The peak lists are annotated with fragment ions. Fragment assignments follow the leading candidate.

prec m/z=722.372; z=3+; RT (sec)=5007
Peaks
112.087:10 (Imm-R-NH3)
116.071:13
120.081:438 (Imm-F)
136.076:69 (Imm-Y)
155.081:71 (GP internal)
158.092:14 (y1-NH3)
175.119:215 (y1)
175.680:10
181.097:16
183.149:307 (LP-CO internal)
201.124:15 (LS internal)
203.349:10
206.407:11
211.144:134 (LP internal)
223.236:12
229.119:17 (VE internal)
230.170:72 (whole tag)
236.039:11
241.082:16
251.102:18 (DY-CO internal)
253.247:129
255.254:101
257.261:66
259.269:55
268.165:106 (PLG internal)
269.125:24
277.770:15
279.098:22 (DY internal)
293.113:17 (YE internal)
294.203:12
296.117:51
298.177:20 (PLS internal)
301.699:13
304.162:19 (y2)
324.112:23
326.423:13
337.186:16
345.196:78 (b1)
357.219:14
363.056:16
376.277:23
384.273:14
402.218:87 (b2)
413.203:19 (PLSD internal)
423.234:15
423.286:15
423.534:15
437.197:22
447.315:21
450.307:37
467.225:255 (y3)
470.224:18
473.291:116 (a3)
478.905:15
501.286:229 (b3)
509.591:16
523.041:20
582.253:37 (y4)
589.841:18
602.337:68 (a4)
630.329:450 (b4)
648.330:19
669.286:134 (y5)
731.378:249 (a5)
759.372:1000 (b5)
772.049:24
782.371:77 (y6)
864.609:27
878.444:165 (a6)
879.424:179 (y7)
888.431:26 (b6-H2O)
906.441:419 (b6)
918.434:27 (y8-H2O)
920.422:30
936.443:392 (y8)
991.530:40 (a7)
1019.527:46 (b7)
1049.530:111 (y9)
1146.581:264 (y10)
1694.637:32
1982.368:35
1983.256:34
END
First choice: (+229.16)-DGVEEFLPLGPLSDYER, 99%
Modifications: a TMT 6/10/11-plex tag on the N-terminus
Formula: C95[13C]4H150N21[15N]O32
Monoisotopic mass: 2164.0891 Da
Matched intensity: 85%
Backbone bonds with an ion: 16 of 16
Protein match: Malate dehydrogenase (KIW84_025062, A0A9D4YJF5)
Location: 319-335

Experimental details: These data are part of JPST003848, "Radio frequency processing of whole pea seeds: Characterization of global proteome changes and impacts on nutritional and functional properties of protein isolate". Organism of origin: Lathyrus oleraceus subsp. oleraceus. The sample: material: seed protein isolate. Digestion of the proteins employed trypsin. The instrument in this experiment was Q Exactive.